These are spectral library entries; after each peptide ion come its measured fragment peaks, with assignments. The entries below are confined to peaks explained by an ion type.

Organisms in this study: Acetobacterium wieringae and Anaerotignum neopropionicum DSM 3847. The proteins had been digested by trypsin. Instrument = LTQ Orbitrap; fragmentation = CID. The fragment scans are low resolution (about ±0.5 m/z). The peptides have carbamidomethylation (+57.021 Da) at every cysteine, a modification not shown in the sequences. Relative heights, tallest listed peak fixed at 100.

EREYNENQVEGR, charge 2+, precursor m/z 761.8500
(232.06,5) <y2>, (460.21,3) <y4>, (697.56,27) <y11++>, (702.52,5) <y6>
(753.14,100) <prec-H2O++>, (821.47,6) <b6>, (822.54,1) <b6 isotope>, (831.39,2) <y7>
(1237.41,3) <y10>, (1273.34,3) <b10-H2O>, (1274.47,4) <b10-NH3>, (1291.68,8) <b10>
(1292.68,4) <b10 isotope>, (1348.45,2) <b11>
ID confidence: 99%